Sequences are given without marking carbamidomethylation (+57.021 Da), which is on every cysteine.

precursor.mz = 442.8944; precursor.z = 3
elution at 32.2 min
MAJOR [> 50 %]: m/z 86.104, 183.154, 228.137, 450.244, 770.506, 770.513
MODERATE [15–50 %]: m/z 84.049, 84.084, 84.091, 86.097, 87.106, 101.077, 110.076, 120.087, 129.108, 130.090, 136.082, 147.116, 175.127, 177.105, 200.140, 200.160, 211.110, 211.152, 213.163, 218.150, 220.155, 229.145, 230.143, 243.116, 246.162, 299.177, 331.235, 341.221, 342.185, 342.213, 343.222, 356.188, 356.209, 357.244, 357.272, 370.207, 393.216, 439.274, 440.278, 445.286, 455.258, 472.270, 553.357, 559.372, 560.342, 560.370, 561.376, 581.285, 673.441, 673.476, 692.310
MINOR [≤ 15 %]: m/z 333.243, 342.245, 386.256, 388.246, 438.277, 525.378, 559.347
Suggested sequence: INQVYQMGFAR, 0.99
Mods: none
Error: +4.8 ppm
Backbone bonds with an ion: 7 of 10
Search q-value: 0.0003
Species: Helicobacter pylori
Neutral mass: 1325.661 Da
Order not shown by the fragments: I1-N2, Y5-Q6, A10-R11
Fragment annotation: b2 at 228.137; y4 at 450.244; y5 at 581.285; y6-17 at 692.310; b3 at 356.188; a2 at 200.140; L/I immonium at 86.097; y2 at 246.162; y3 at 393.216; b2-17 at 211.110; b4 at 455.258

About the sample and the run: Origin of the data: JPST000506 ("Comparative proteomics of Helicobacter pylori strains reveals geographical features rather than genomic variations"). Conditions of this sample: organism: Helicobacter pylori. Proteins were cut into peptides with trypsin.